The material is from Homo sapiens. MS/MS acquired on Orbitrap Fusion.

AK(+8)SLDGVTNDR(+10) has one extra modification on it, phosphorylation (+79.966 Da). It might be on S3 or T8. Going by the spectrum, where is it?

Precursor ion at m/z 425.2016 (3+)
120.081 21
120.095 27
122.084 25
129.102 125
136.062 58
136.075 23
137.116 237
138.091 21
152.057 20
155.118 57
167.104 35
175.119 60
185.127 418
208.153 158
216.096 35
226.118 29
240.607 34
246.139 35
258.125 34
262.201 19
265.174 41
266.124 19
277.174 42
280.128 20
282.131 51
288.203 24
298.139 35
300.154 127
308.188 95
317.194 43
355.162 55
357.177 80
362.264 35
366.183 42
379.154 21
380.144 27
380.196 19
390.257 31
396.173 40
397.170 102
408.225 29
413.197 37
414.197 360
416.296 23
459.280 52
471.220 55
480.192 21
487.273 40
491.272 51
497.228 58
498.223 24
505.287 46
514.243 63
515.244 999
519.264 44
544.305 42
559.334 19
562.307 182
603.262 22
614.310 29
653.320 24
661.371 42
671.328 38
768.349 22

The site of modification is S3; the peptide is AK(+8)S(ph)LDGVTNDR(+10). For y4 2+ at 258.125, y4 at 515.244 and y6 at 671.328, S3 gives a match and placement on T8 gives none.

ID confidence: 0.99
Peaks accounted for: 185.127 y1; 300.154 y2; 414.197 y3; 515.244 y4; 258.125 y4 2+; 614.310 y5; 671.328 y6; 208.153 b2; 603.262 b5; 397.170 y3-NH3; 497.228 y4-H2O; 498.223 y4-NH3; 653.320 y6-H2O; 768.349 y7-H2O; 277.174 b3-H3PO4; 390.257 b4-H3PO4; 505.287 b5-H3PO4; 562.307 b6-H3PO4; 661.371 b7-H3PO4; 216.096 internal TN